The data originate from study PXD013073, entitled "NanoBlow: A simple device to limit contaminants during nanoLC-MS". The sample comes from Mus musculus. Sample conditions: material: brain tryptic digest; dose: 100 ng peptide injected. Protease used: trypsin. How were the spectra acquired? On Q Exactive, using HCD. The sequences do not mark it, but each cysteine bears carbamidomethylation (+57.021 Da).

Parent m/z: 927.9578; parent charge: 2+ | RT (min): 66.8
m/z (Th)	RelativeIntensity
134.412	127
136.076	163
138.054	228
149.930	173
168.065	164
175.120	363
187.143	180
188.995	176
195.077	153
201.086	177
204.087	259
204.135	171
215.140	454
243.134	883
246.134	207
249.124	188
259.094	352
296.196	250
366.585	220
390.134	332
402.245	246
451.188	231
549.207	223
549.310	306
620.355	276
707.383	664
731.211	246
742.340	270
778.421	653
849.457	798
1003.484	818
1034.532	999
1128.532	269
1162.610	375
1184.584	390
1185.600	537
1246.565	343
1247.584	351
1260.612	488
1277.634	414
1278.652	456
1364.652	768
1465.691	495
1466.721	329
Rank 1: IEFTSDQGQAASAFNIR - 99%
Modifications: none; Monoisotopic mass: 1853.8908 Da; Bonds covered: 13 of 16; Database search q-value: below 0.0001; Order not shown by the fragments: I1-E2, G8-Q9, N15-I16
Peak annotations: 175.120 (y1); 215.140 (a2); 243.134 (b2); 249.124 (FT internal); 402.245 (y3); 549.310 (y4); 620.355 (y5); 707.383 (y6); 778.421 (y7); 849.457 (y8); 1034.532 (y10); 1162.610 (y11); 1260.612 (y12-NH3); 1277.634 (y12); 1364.652 (y13); 1465.691 (y14)